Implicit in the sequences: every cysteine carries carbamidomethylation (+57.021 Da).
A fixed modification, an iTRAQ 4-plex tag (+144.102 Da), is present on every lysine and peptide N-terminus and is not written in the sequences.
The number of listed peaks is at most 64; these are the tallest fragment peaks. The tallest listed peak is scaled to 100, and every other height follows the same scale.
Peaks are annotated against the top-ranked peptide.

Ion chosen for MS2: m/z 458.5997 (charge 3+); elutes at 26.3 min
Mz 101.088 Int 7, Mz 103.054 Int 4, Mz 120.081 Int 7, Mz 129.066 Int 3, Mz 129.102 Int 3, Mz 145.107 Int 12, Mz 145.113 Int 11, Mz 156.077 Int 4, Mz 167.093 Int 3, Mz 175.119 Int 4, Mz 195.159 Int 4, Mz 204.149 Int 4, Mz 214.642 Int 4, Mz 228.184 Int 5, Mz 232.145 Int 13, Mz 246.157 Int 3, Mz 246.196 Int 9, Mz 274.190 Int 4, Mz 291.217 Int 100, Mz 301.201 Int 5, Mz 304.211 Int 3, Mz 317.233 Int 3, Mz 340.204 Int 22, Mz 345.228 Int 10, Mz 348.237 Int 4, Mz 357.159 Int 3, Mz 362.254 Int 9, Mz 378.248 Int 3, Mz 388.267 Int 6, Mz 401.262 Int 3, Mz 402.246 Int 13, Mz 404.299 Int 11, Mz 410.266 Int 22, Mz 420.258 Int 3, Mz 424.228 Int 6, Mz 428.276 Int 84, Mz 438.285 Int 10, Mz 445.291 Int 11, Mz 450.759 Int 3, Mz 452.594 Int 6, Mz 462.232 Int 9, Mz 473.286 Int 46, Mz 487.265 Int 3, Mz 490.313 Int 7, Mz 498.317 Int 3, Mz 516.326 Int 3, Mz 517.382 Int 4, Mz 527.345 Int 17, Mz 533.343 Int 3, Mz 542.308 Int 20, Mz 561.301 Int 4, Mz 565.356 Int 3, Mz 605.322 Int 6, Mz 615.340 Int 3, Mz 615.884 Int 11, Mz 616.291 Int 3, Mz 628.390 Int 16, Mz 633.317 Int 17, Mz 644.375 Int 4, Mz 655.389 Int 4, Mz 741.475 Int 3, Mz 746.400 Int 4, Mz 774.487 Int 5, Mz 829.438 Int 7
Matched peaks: y1 = 291.217 | y2 = 428.276 | y2++ = 214.642 | y3 = 527.345 | y4 = 628.390 | y5 = 741.475 | b1 = 232.145 | b2 = 345.228 | b3 = 473.286 | b4 = 633.317 | b5 = 746.400 | y1-NH3 = 274.190 | y2-H2O = 410.266 | b4-NH3 = 616.291 | b6-H2O = 829.438 | a1 = 204.149 | a2 = 317.233 | a3 = 445.291 | a4 = 605.322 | p-H2O+++ = 452.594
Likeliest peptide: SIQCLTVHK [99%]
Mods: only the fixed ones; Intensity explained: 59%; Bond coverage: 8 of 8; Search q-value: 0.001; Protein match: WD repeat-containing protein 1 (WDR1, O75083); Protein positions: 322-330; Observed mass: 1372.777 Da; Residues whose order the peaks leave open: none

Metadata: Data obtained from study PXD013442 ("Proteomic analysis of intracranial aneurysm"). The specimen is from Homo sapiens. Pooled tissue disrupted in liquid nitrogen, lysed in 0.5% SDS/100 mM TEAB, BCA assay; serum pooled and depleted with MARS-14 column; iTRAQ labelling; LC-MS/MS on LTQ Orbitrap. The sample: material: brain vessel tissue; groups in itraq mix: control and three intracranial aneurysm subgroups (pooled). Digestion: trypsin. Setup: LTQ Orbitrap, HCD.